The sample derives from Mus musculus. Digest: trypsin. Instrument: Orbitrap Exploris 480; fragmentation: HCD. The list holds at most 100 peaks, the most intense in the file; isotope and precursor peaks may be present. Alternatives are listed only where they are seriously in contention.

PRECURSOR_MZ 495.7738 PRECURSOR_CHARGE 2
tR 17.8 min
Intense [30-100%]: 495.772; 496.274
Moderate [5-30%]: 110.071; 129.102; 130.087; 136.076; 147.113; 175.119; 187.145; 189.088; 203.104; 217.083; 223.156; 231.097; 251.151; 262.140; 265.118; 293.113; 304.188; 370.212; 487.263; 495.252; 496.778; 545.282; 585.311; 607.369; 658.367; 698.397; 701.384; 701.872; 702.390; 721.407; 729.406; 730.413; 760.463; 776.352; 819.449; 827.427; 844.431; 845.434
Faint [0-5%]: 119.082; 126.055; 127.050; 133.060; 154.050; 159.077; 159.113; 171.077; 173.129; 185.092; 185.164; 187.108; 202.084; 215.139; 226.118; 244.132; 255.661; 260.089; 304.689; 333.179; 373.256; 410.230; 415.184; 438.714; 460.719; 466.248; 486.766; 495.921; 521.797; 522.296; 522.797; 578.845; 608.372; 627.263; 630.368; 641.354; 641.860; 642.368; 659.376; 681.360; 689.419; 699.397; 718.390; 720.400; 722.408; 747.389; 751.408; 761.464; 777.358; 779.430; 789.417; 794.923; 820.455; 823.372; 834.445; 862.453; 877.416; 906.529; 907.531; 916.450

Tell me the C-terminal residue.
K = lysine.

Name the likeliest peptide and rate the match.
  RPGFSIADK | confident

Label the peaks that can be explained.
129.10 = y_1-H2O+, 130.09 = y_1-NH3+, 147.11 = y_1+, 244.13 = y_2-H2O+, 262.14 = y_2+, 333.18 = y_3+, 486.77 = prec-H2O++, 487.26 = prec-NH3++, 495.77 = prec++, 496.27 = prec++ M+1, 496.78 = prec++ M+2, 545.28 = b_5+, 630.37 = a_6+, 658.37 = b_6+, 659.38 = b_6+ M+1, 729.41 = b_7+, 730.41 = b_7+ M+1, 834.45 = y_8+, 844.43 = b_8+, 845.43 = b_8+ M+1

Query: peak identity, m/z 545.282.
m/z 545.282 corresponds to b_5+, i.e. the first 5 residues (RPGFS), charge 1+.

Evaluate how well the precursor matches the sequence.
Calculation gives m/z 495.7720, hence an error of +3.6 ppm.